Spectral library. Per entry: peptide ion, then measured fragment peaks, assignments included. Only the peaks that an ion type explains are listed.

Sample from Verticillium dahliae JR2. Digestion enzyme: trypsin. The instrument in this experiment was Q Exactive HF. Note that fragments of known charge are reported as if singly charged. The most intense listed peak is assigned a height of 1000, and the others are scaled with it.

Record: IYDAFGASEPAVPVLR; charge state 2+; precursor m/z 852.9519
120.081 109 <imm(F)>
136.076 231 <imm(Y)>
169.134 64 <internal VP-28>
175.119 120 <y1>
191.117 40 <internal AF-28>
197.128 51 <internal VP>
219.113 47 <internal AF>
249.160 246 <a2>
268.165 36 <internal PAV>
276.133 56 <internal AFG>
277.155 110 <b2>
279.098 87 <internal YD>
334.139 99 <internal DAF>
347.169 37 <internal AFGA>
350.134 204 <internal YDA>
391.160 40 <internal DAFG>
392.182 418 <b3>
435.223 37 <a4>
463.217 84 <b4>
467.300 61 <y4-17>
484.324 565 <y4>
497.202 47 <internal YDAF>
751.483 1000 <y7>
880.528 137 <y8>
967.556 460 <y9>
1038.596 163 <y10>
1095.615 795 <y11>
1242.685 264 <y12>
1313.710 69 <y13>
1428.752 56 <y14>
1429.744 58 <y14 M+1>
ID confidence: very high, 99%

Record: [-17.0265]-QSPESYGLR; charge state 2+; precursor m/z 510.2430
86.097 551 <imm(L/I)>
175.119 528 <y1>
199.108 455 <internal PE-28>
227.104 610 <internal PE>
278.114 111 <b3-18>
296.125 347 <b3>
345.223 405 <y3>
411.214 169 <y7^2>
508.285 451 <y4>
595.319 1000 <y5>
724.356 531 <y6>
ID confidence: very high, 99%

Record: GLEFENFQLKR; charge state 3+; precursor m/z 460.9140
102.055 143 <imm(E)>
120.081 419 <imm(F)>
143.118 1000 <a2>
171.113 211 <b2>
175.119 214 <y1>
226.082 14 <internal EN-18>
244.093 47 <internal EN>
249.123 275 <internal EF-28>
259.107 73 <internal EF-18>
277.117 71 <internal EF>
300.154 15 <b3>
303.213 93 <y2>
346.214 16 <y5^2>
391.163 12 <internal FEN>
403.237 30 <y6^2>
416.297 108 <y3>
527.331 13 <y4-17>
544.357 118 <y4>
596.807 16 <y9-18^2>
691.424 162 <y5>
788.444 20 <y6-17>
805.465 166 <y6>
916.495 49 <y7-18>
934.514 105 <y7>
ID confidence: very high, 99%

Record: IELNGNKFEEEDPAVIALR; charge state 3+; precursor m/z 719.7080
175.119 139 <y1>
215.139 423 <a2>
243.134 446 <b2>
268.165 58 <internal PAV>
284.124 60 <internal DPA>
359.240 139 <y3>
472.325 302 <y4>
571.391 247 <y5>
642.429 203 <y6>
739.482 1000 <y7>
854.515 79 <y8>
1112.597 65 <y10>
1241.641 73 <y11>
1388.704 146 <y12>
ID confidence: very high, 99%

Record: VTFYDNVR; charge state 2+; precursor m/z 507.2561
72.082 1000 <imm(V)>
120.081 971 <imm(F)>
136.075 126 <imm(Y)>
173.129 899 <a2>
175.120 304 <y1>
183.115 89 <b2-18>
201.124 344 <b2>
388.229 362 <y3>
503.257 284 <y4>
666.324 521 <y5>
813.387 664 <y6>
ID confidence: very high, 99%